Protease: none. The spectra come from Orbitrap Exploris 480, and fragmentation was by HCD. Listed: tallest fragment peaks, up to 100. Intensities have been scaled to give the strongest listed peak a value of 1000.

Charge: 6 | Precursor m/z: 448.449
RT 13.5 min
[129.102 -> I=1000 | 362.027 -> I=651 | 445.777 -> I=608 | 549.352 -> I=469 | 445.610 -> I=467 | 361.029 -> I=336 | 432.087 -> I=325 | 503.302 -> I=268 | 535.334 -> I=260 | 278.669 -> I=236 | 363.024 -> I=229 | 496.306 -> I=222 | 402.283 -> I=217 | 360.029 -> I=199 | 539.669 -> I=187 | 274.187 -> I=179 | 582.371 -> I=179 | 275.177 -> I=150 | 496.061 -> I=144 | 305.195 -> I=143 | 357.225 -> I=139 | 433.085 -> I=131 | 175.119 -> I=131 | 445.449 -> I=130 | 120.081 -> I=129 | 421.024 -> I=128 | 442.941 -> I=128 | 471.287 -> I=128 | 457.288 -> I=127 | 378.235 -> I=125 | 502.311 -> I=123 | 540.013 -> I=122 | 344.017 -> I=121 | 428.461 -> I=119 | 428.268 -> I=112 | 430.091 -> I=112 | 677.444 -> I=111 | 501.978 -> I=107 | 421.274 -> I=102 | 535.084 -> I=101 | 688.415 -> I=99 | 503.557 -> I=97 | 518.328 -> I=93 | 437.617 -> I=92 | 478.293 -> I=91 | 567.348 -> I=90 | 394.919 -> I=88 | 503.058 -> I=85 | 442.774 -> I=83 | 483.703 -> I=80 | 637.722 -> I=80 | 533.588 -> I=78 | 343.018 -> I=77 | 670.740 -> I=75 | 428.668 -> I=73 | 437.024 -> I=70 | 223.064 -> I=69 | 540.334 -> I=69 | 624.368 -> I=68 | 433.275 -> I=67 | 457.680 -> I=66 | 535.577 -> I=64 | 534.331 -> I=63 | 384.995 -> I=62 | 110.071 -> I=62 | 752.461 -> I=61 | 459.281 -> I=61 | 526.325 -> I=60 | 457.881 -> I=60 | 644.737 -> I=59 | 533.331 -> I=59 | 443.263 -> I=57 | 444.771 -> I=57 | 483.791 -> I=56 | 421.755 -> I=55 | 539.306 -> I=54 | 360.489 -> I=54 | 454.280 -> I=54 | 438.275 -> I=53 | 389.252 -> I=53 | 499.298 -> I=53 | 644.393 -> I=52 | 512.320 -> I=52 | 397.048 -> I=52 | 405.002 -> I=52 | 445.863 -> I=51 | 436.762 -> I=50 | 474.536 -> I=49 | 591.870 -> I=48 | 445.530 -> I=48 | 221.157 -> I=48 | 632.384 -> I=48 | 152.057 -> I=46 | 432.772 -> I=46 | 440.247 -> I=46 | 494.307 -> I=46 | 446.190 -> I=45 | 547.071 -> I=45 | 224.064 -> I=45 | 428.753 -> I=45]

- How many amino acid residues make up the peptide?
  Length: 22 residues.

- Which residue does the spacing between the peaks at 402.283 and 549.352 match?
  Peak-to-peak difference 147.069; matches phenylalanine (F), residue mass 147.068.

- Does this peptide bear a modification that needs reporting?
  Negative.

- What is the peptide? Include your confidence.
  {"RRKDAKSVKIKKNKDNVKFKVR": "99%"}

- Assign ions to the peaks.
  120.08: F immonium, 175.12: y(1), 221.16: b(3)²⁺, 274.19: y(2), 275.18: y(4)²⁺, 278.67: b(4)²⁺, 357.23: b(9)³⁺, 378.24: b(6)²⁺, 394.92: b(10)³⁺, 402.28: y(3), 421.76: b(7)²⁺, 437.62: b(11)³⁺, 443.26: int. KDAK, 445.45: precursor-H2O⁶⁺, 445.61: precursor-NH3⁶⁺, 445.78: y(7)²⁺, 459.28: y(11)³⁺, 471.29: b(8)²⁺, 501.98: y(12)³⁺, 502.31: y(12)³⁺ iso1, 503.30: y(8)²⁺, 518.33: b(13)³⁺, 526.33: b(9)-H2O²⁺, 535.33: b(9)²⁺, 539.31: b(4)-NH3, 539.67: y(13)³⁺, 549.35: y(4), 567.35: y(9)²⁺, 582.37: y(14)³⁺, 591.87: b(10)²⁺, 624.37: y(10)²⁺, 644.39: y(16)³⁺, 677.44: y(5), 688.42: y(11)²⁺, 752.46: y(12)²⁺

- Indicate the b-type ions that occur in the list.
  b3, b4, b6, b7, b8, b9, b10, b11 and b13.